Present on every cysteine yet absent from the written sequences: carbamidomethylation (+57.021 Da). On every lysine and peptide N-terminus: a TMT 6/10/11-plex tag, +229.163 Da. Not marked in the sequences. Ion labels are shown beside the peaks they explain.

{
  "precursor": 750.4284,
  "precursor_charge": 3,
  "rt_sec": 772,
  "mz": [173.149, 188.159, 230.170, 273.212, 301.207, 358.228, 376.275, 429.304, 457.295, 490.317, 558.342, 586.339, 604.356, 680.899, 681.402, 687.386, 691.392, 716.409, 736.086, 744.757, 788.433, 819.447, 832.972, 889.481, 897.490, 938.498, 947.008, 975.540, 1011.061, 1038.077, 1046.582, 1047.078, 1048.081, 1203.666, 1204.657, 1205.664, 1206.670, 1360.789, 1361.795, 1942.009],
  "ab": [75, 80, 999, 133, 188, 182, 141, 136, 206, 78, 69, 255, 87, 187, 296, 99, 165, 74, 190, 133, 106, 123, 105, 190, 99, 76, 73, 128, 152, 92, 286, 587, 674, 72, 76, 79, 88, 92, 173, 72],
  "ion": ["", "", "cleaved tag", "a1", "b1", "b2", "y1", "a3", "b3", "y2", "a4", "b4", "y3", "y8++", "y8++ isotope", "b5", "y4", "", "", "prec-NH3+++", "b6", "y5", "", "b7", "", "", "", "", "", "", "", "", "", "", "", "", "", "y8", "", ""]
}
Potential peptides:
#1 AGVETTTPSKQSNNK [confident]
Mods: only the fixed ones | Calculated mass: 2248.2632 Da | Error: +0.1 ppm | Bonds covered: 12 of 14 | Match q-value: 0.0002 | Order not shown by the fragments: P8-K10

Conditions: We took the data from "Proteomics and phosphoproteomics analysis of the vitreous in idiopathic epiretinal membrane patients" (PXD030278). organism=Homo sapiens. Sample conditions: material: vitreous humor. Peptides were generated by digestion with trypsin. Mass spectrometer: Orbitrap Exploris 480. Fragmentation method: HCD.